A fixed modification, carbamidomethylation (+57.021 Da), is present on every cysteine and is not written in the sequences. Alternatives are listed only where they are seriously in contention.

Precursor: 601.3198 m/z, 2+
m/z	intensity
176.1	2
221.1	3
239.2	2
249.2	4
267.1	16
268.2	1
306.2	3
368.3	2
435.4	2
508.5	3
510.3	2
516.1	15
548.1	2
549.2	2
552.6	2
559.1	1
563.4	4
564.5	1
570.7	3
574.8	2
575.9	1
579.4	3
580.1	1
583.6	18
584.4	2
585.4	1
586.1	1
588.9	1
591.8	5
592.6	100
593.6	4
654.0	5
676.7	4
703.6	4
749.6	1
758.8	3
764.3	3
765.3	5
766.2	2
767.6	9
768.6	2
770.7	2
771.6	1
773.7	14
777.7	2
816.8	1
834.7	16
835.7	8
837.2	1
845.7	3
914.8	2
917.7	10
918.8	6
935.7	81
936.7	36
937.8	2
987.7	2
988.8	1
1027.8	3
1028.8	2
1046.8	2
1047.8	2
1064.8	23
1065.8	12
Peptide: HETGTLQFIR, very high, 99%
Modifications: none | Theoretical neutral mass: 1200.6251 Da | Precursor mass error: -0.1 ppm | Explained intensity: 71% | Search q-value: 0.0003 | Precursor neutral mass: 1200.625 Da | Order not shown by the fragments: F8-I9
Peak identities: b2-H2O+ at 249.2, b2+ at 267.1, b3+ at 368.3, y3+ at 435.4, b5-H2O+ at 508.5, y4+ at 563.4, y4+ 13C at 564.5, precursor-H2O++ at 592.6, y5+ at 676.7, b7+ at 767.6, b7+ 13C at 768.6, y6+ at 777.7, y7+ at 834.7, y7+ 13C at 835.7, y8-H2O+ at 917.7, y8+ at 935.7, y8+ 13C at 936.7, b9+ at 1027.8, b9+ 13C at 1028.8, y9+ at 1064.8, y9+ 13C at 1065.8

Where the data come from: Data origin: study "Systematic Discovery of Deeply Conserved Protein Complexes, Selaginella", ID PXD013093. Material from Selaginella moellendorffii was analysed. Recorded for this sample: run type: fraction series; material: green tissue; extract: native protein extract, size exclusion chromatography; fraction: SEC fraction 30. Proteins were cut into peptides with trypsin. The data come from Orbitrap Fusion Lumos. Fragment tolerance: 0.5 m/z.